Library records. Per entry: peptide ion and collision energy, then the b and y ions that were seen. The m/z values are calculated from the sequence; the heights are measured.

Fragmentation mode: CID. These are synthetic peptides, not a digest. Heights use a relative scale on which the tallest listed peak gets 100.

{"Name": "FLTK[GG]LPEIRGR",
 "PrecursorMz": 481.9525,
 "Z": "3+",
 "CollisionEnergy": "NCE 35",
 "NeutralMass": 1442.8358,
 "mz_values": [592.349, 541.825, 251.166, 364.214, 420.756, 261.160, 648.891, 362.207, 472.266, 717.429, 315.688, 943.525],
 "intensity_values": [100, 14, 13, 9, 9, 8, 7, 2, 2, 2, 1, 1],
 "annotation": ["y9^2", "y8^2", "y4^2", "y6^2", "y7^2", "b2", "y10^2", "b3", "b7^2", "b5", "y5^2", "b7"]}

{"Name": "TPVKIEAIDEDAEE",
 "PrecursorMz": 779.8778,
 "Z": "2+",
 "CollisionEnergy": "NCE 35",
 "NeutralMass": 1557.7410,
 "mz_values": [852.519, 706.351, 707.237, 668.398, 1282.652, 739.435, 967.546, 891.358, 641.830, 606.311, 1096.589, 1211.615, 680.828, 539.355, 548.798, 592.210, 820.321, 1020.400, 463.167, 631.293, 729.354, 1261.579, 426.763, 277.103, 298.176, 1133.484, 348.140, 426.271, 484.277, 1411.695, 1360.648, 370.221],
 "intensity_values": [100, 60, 44, 35, 31, 29, 25, 18, 17, 15, 14, 13, 12, 11, 11, 10, 10, 9, 8, 7, 7, 7, 6, 5, 5, 5, 4, 4, 3, 3, 2, 1],
 "annotation": ["b8", "b13^2", "y6", "b6", "b12", "b7", "b9", "y8", "b12^2", "b11^2", "b10", "b11", "y12^2", "b5", "b10^2", "y5", "y7", "y9", "y4", "y11^2", "y13^2", "y11", "b8^2", "y2", "b3", "y10", "y3", "b4", "b9^2", "b13", "y12", "b7^2"]}

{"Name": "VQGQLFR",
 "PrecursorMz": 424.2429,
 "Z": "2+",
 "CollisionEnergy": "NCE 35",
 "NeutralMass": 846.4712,
 "mz_values": [620.352, 228.134, 374.709, 322.187, 413.214, 435.271, 175.119, 563.330, 748.410, 285.156, 526.298, 673.367],
 "intensity_values": [100, 32, 15, 6, 6, 6, 5, 4, 4, 3, 2, 2],
 "annotation": ["y5", "b2", "y6^2", "y2", "b4", "y3", "y1", "y4", "y6", "b3", "b5", "b6"]}

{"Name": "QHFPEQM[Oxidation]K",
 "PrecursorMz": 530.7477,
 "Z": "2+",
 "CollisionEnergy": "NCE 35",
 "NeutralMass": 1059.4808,
 "mz_values": [648.302, 795.371, 413.193, 266.125, 466.718, 422.207, 551.249, 639.289, 914.383, 457.695, 294.148],
 "intensity_values": [100, 78, 23, 21, 11, 8, 5, 4, 4, 2, 1],
 "annotation": ["y5", "y6", "b3", "b2", "y7^2", "y3", "y4", "b5", "b7", "b7^2", "y2"]}

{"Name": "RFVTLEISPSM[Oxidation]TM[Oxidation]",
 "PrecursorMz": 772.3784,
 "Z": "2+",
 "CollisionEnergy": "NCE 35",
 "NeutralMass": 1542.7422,
 "mz_values": [859.504, 685.253, 946.536, 598.221, 617.377, 746.420, 689.855, 927.380, 798.337, 1277.656, 403.245, 1141.512, 504.293, 1130.620, 1378.703, 267.101, 414.136, 639.332, 1040.464, 501.168, 373.713],
 "intensity_values": [100, 88, 83, 74, 18, 18, 12, 12, 11, 9, 5, 5, 4, 4, 4, 3, 3, 3, 3, 2, 1],
 "annotation": ["b7", "y6", "b8", "y5", "b5", "b6", "b12^2", "y8", "y7", "b11", "b3", "y10", "b4", "b10", "b12", "y2", "y3", "b11^2", "y9", "y4", "b6^2"]}

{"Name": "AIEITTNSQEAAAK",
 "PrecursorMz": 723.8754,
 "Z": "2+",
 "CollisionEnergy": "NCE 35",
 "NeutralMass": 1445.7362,
 "mz_values": [1020.496, 919.448, 818.400, 631.815, 1133.580, 704.357, 314.171, 528.303, 427.255, 1229.601, 1158.564, 489.267, 617.325, 1300.638, 289.187, 360.224, 510.751, 629.350, 1262.622, 1087.527, 567.293, 743.393, 830.425, 218.150, 958.484, 688.357, 409.704],
 "intensity_values": [100, 68, 49, 42, 32, 28, 26, 24, 22, 18, 12, 11, 11, 11, 10, 10, 10, 9, 9, 8, 7, 6, 6, 5, 5, 3, 2],
 "annotation": ["y10", "y9", "y8", "y12^2", "y11", "y7", "b3", "b5", "b4", "b12", "b11", "y5", "y6", "b13", "y3", "y4", "y10^2", "b6", "y12", "b10", "y11^2", "b7", "b8", "y2", "b9", "y13^2", "y8^2"]}

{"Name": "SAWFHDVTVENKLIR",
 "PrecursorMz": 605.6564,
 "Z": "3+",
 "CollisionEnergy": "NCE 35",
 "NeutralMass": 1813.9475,
 "mz_values": [735.907, 662.373, 828.946, 593.843, 345.156, 401.287, 772.468, 322.216, 643.425, 536.330, 820.925, 486.795, 522.251, 529.382, 492.224, 843.378, 944.426, 288.203, 436.272, 629.283, 744.310, 972.584, 1172.537, 586.772, 764.383, 871.536, 1043.495, 386.737, 472.717, 1071.652, 1186.679, 175.119, 864.465],
 "intensity_values": [100, 80, 68, 24, 14, 14, 12, 11, 9, 7, 7, 6, 6, 6, 5, 5, 5, 4, 4, 4, 4, 4, 4, 3, 3, 3, 3, 2, 2, 2, 2, 1, 1],
 "annotation": ["y12^2", "y11^2", "y13^2", "y10^2", "b3", "y3", "y6", "y5^2", "y5", "y9^2", "b14^2", "y8^2", "b9^2", "y4", "b4", "b7", "b8", "y2", "y7^2", "b5", "b6", "y8", "b10", "b10^2", "b13^2", "y7", "b9", "y6^2", "b8^2", "y9", "y10", "y1", "y14^2"]}

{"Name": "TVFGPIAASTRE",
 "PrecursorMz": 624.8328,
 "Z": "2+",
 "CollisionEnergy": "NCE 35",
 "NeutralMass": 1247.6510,
 "mz_values": [524.775, 563.278, 1048.542, 844.452, 901.474, 551.306, 492.241, 634.315, 422.730, 451.241, 405.213, 615.350, 201.123, 686.387, 757.424, 348.192, 502.266, 304.162, 574.309, 747.400, 1101.605],
 "intensity_values": [100, 31, 29, 24, 21, 17, 13, 13, 12, 10, 7, 7, 5, 4, 4, 3, 3, 2, 2, 2, 2],
 "annotation": ["y10^2", "y5", "y10", "y8", "y9", "b11^2", "y4", "y6", "y8^2", "y9^2", "b4", "b6", "b2", "b7", "b8", "b3", "b5", "y2", "y11^2", "y7", "b11"]}

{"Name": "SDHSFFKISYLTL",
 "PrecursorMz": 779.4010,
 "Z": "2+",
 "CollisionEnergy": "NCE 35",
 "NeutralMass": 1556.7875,
 "mz_values": [663.330, 713.854, 678.372, 1325.652, 721.294, 962.473, 1049.505, 984.576, 606.788, 837.508, 1212.568, 1218.677, 849.389, 1131.645, 574.226, 735.885, 1355.736, 233.150, 427.157, 709.413, 340.125, 346.234, 509.297, 596.329, 481.740, 492.792, 419.258, 525.256, 566.326],
 "intensity_values": [100, 100, 89, 43, 42, 32, 26, 25, 21, 18, 18, 18, 17, 17, 13, 11, 9, 8, 8, 8, 7, 7, 7, 7, 4, 4, 3, 3, 3],
 "annotation": ["b11^2", "b12^2", "y11^2", "b11", "b6", "b8", "b9", "y8", "b10^2", "y7", "b10", "y10", "b7", "y9", "b5", "y12^2", "y11", "y2", "b4", "y6", "b3", "y3", "y4", "y5", "b8^2", "y8^2", "y7^2", "b9^2", "y9^2"]}

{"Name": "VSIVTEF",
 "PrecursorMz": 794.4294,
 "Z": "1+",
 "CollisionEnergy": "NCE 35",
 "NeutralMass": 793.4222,
 "mz_values": [629.350, 399.260, 396.177, 495.245, 500.308, 608.329, 300.192, 695.361, 295.129],
 "intensity_values": [100, 29, 18, 16, 13, 9, 8, 4, 3],
 "annotation": ["b6", "b4", "y3", "y4", "b5", "y5", "b3", "y6", "y2"]}

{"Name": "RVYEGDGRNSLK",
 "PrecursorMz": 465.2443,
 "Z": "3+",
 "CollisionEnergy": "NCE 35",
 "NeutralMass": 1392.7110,
 "mz_values": [337.701, 720.331, 624.310, 423.725, 567.768, 548.283, 147.113, 524.252],
 "intensity_values": [100, 38, 24, 10, 9, 7, 3, 1],
 "annotation": ["y6^2", "b6", "b11^2", "y8^2", "b10^2", "b4", "y1", "b9^2"]}